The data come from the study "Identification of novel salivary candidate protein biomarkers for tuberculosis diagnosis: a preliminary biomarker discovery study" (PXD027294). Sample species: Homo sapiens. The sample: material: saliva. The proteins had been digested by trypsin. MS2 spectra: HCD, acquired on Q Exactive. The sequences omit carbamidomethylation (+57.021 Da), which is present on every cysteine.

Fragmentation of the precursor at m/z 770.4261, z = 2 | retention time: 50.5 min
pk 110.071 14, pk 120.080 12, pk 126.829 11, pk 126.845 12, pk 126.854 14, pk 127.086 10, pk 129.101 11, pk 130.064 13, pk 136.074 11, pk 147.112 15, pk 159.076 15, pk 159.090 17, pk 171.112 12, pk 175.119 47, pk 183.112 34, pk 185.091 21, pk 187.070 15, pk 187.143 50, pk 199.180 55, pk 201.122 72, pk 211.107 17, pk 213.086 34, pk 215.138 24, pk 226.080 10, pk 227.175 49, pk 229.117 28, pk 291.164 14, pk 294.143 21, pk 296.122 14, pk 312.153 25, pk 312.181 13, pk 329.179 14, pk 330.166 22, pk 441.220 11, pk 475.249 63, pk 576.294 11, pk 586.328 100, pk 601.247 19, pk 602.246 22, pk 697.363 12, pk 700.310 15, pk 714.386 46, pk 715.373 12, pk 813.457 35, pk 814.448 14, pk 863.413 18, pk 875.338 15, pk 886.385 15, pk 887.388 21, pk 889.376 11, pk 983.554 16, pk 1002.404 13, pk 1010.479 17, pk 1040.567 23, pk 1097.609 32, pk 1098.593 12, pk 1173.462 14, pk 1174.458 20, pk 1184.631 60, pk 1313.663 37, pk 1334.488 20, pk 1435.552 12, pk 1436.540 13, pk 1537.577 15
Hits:
1. LLESGGGLVQPGGS[+27.9949]LK, 85%
Formula: C67H114N18O23 | Mass error: +4.7 ppm | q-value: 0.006 | Measured neutral mass: 1538.838 Da
Annotation:
mz,ion
147.112,y1
586.328,y6
714.386,y7
813.457,y8
983.554,y10
1040.567,y11
1097.609,y12
1184.631,y13
1313.663,y14
227.175,b2
129.101,y1-H2O
697.363,y7-NH3
199.180,a2
330.166,internal-LES